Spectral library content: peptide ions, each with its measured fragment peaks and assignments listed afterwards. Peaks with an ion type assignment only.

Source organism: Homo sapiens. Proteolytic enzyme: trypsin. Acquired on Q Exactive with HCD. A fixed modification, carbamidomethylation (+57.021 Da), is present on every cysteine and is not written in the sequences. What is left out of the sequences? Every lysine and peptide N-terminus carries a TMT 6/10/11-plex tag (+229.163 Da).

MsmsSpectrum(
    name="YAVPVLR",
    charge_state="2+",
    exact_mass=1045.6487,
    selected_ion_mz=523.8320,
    mz=[136.076,158.092,169.133,175.119,197.129,230.170,271.176,288.203,310.213,365.238,393.234,436.277,464.271,467.298,484.324,535.344,563.339,583.393,654.431,660.390,731.463,759.463],
    I=[181,120,92,649,175,728,128,86,121,144,238,59,524,246,184,89,999,29,163,60,31,188],
    ann=["Imm-Y","y1-NH3","VP-CO internal","y1","VP internal","cleaved tag","y2-NH3","y2","PVL internal","a1","b1","a2","b2","y4-NH3","y4","a3","b3","y5","y6","b4","a5","b5"]
)
Confidence: almost certain, 99%

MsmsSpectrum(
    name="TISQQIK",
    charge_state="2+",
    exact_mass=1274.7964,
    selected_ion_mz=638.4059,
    mz=[230.170,303.222,331.218,376.275,416.307,444.301,489.359,531.332,617.419,659.392,759.461,787.451,832.510,900.536,945.596],
    I=[999,84,243,437,59,127,126,93,100,103,40,199,170,75,85],
    ann=["cleaved tag","a1","b1","y1","a2","b2","y2","b3","y3","b4","a5","b5","y5","b6","y6"]
)
Confidence: almost certain, 99%

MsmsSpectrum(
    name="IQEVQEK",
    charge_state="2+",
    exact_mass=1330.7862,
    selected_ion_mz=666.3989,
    mz=[230.170,258.109,315.260,343.255,376.276,471.313,487.311,505.319,572.363,600.357,615.371,616.352,633.378,657.892,671.432,699.423,732.447,827.482,861.489,956.530,971.540,972.522,989.546],
    I=[999,23,191,210,306,165,18,136,82,252,22,20,114,23,67,130,115,117,106,58,21,29,137],
    ann=["cleaved tag","QE internal","a1","b1","y1","b2","y2-H2O","y2","a3","b3","y3-H2O","y3-NH3","y3","prec-NH3++","a4","b4","y4","b5","y5","b6","y6-H2O","y6-NH3","y6"]
)
Confidence: almost certain, 99%

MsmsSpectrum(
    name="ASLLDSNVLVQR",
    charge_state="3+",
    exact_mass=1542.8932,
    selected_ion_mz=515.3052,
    mz=[158.093,175.071,175.119,185.056,185.165,202.083,203.067,213.160,228.134,229.118,230.170,273.213,286.151,299.100,301.151,301.208,303.178,317.110,360.244,370.230,385.220,388.239,402.246,473.329,483.312,498.304,501.324,586.417,614.405,711.419,728.440,729.435,788.471,798.453,815.472,816.469,902.514,912.499,913.476,930.509],
    I=[57,31,367,32,80,104,36,54,62,65,233,59,210,50,17,159,180,28,74,51,50,576,526,275,83,36,999,49,520,41,140,563,31,200,115,175,52,91,80,287],
    ann=["y1-NH3","DS-CO internal","y1","DS-H2O internal","VL-CO internal","SN internal","DS internal","VL internal","VQ internal","LD internal","cleaved tag","a1","y2-NH3","DSN-H2O internal","SNV internal","b1","y2","DSN internal","a2","b2-H2O","y3-NH3","b2","y3","a3","b3-H2O","y4-NH3","b3","a4","b4","b5-H2O","y6","b5","a6","b6-H2O","y7","b6","a7","b7-H2O","b7-NH3","b7"]
)
Confidence: almost certain, 99%

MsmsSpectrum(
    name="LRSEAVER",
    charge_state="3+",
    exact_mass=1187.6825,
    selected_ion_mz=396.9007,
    mz=[158.092,175.119,230.170,250.181,287.135,304.162,315.259,343.253,358.218,393.737,403.229,443.271,474.267,482.328,507.794,569.359,585.299,603.310,690.340,698.403,769.441,786.469,829.416],
    I=[165,999,945,82,121,215,75,169,317,201,191,122,428,240,119,139,115,75,135,147,85,73,35],
    ann=["y1-NH3","y1","cleaved tag","b2++","y2-NH3","y2","a1","b1","b4++","b5++","y3","b6++","y4","b2-NH3","b7++","b3-NH3","y5-H2O","y5","y6","b4-NH3","b5-NH3","b5","y7-NH3"]
)
Confidence: almost certain, 99%

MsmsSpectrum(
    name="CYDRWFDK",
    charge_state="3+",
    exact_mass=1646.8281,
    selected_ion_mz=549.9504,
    mz=[120.081,136.076,159.092,230.170,362.205,376.276,390.200,412.699,490.780,491.306,525.269,553.266,605.284,636.787,638.371,668.291,807.366,824.452,993.442],
    I=[293,153,552,999,120,788,258,199,289,382,59,113,65,333,401,414,348,186,78],
    ann=["Imm-F","Imm-Y","Imm-W","cleaved tag","a1","y1","b1","b4++","y5++","y2","a2","b2","DRWF internal","b7++","y3","b3","b4-NH3","y4","b5-NH3"]
)
Confidence: almost certain, 99%